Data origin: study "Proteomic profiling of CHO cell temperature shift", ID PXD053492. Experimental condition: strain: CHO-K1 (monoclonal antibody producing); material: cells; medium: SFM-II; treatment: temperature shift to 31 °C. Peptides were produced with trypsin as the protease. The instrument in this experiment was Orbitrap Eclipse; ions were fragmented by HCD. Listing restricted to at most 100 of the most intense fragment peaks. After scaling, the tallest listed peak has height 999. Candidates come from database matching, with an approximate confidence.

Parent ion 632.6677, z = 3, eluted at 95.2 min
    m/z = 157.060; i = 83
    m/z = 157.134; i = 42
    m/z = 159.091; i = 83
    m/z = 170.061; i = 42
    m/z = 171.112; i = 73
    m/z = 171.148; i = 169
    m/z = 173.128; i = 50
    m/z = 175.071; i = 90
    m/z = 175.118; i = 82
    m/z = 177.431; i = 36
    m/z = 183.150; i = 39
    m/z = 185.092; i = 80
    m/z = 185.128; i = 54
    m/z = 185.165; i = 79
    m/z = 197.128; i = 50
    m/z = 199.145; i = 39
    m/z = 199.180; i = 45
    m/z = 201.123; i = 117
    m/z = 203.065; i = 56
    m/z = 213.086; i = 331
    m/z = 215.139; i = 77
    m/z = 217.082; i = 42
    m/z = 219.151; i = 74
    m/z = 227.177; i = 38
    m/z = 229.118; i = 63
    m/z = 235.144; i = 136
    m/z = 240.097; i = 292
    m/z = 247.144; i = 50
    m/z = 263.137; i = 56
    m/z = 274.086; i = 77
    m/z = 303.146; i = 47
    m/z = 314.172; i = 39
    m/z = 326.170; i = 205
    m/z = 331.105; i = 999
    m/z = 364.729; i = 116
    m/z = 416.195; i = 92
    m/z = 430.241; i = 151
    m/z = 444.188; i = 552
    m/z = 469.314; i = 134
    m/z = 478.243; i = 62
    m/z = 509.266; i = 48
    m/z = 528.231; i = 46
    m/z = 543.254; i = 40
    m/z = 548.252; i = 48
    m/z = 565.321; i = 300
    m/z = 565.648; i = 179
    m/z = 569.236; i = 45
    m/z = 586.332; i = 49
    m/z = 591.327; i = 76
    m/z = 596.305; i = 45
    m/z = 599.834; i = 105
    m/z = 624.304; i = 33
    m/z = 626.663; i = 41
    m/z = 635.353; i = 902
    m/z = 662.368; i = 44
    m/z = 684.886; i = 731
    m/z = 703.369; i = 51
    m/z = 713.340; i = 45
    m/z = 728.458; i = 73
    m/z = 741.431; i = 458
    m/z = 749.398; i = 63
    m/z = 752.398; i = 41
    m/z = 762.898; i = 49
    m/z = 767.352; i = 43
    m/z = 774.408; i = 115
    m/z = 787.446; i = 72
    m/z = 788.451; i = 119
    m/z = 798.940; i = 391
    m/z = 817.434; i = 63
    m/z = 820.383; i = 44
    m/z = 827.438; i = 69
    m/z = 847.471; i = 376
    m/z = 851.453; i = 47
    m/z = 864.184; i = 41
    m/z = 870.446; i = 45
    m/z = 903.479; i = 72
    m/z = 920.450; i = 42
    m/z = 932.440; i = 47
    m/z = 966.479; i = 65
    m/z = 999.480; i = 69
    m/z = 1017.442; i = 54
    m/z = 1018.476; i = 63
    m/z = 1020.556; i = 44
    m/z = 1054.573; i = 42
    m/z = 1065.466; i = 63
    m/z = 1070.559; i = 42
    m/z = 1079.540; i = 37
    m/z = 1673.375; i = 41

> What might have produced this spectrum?
SDPDLVAQNIDAVLNRR [99%]

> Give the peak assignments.
635.353,y11++
684.886,y12++
741.431,y13++
798.940,y14++
847.471,y15++
326.170,int PDL
364.729,y6++
599.834,y10++
175.071,a2
175.118,y1
591.327,y10-NH3++
728.458,y6
203.065,b2
528.231,b5
626.663,p-H2O+++

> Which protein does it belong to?
Nuclear RNA export factor 1 (H671_3g9643, G3II27), residues 236 to 252 (not unique: other genes encoding it, 1).

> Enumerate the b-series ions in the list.
b2 and b5.